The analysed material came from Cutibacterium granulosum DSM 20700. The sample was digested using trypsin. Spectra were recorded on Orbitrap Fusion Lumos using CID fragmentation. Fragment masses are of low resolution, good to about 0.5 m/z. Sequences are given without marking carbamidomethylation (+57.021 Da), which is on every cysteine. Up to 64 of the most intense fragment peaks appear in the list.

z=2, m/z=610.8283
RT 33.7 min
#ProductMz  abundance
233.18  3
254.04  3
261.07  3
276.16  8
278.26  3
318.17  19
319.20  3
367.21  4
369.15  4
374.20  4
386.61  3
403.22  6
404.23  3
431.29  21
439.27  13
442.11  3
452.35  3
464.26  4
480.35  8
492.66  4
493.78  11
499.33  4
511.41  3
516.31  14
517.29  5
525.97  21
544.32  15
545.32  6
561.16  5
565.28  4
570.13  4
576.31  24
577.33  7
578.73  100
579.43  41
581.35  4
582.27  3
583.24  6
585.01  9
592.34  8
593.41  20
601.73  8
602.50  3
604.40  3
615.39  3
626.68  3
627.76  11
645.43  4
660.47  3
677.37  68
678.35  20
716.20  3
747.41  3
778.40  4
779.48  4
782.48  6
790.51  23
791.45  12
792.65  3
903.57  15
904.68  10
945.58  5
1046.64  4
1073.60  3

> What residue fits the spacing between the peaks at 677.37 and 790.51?
A residue mass of 113.08, that of leucine or isoleucine (L/I), matches the observed gap of 113.14.

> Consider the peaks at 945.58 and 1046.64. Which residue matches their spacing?
The interval measures 101.06 and matches threonine (T), residue mass 101.05.

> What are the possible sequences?
GLM(+15.99)LITHYTR
Confidence: 0.99

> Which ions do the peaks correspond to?
y2 at 276.16; b3 at 318.17; a4 at 403.22; b4 at 431.29; y3 at 439.27; y7^2+ at 452.35; a5 at 516.31; y8^2+ at 525.97; b5 at 544.32; b5 13C at 545.32; y4 at 576.31; y4 13C at 577.33; b6 at 645.43; y5 at 677.37; y5 13C at 678.35; b7 at 782.48; y6 at 790.51; y6 13C at 791.45; y7 at 903.57; y7 13C at 904.68; b8 at 945.58; b9 at 1046.64